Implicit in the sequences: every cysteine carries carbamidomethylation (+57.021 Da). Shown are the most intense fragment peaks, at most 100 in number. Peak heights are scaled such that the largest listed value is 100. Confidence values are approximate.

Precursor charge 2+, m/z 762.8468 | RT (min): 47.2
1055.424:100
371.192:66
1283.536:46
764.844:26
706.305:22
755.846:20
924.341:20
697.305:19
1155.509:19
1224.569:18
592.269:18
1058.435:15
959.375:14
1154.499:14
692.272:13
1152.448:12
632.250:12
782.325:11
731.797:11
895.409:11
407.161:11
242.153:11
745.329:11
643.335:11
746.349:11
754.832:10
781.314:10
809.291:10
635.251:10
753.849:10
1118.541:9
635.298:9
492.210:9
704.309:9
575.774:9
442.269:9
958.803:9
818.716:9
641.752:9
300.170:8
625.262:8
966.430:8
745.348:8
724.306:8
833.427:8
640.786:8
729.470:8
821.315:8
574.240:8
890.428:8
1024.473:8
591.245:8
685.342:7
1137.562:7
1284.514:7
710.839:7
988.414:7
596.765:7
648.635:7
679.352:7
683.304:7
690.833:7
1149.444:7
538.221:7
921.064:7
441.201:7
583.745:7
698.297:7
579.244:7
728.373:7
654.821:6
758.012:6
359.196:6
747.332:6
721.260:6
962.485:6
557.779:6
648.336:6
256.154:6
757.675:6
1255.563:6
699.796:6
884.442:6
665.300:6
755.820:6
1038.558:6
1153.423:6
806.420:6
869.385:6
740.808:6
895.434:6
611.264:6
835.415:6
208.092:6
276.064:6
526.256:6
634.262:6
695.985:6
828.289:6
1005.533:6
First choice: IQEVPHEGPMCDL, secure
Molecular formula: C64H101N17O22S2
Explained intensity: 35%
Bonds covered: 9 of 12
Cleavage: one end was not made by the enzyme
Order not shown by the fragments: P5-H6, P9-M10, C11-D12
Fragment assignments: 407.161 y3; 635.251 y5; 692.272 y6; 821.315 y7; 1055.424 y9; 1154.499 y10; 1283.536 y11; 706.305 y12²⁺; 242.153 b2; 371.192 b3; 833.427 b7; 890.428 b8; 1118.541 b10; 697.305 b12²⁺; 753.849 precursor-H2O²⁺; 1155.509 y10 M+1

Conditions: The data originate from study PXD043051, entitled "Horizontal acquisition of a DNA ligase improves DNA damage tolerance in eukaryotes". Taxonomy: Adineta vaga. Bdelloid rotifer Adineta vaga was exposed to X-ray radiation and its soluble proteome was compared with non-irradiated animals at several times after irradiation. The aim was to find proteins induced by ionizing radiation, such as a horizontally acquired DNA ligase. Conditions of this sample: material: whole animal soluble protein extract. Proteolysis: trypsin. The spectra were recorded on timsTOF Pro.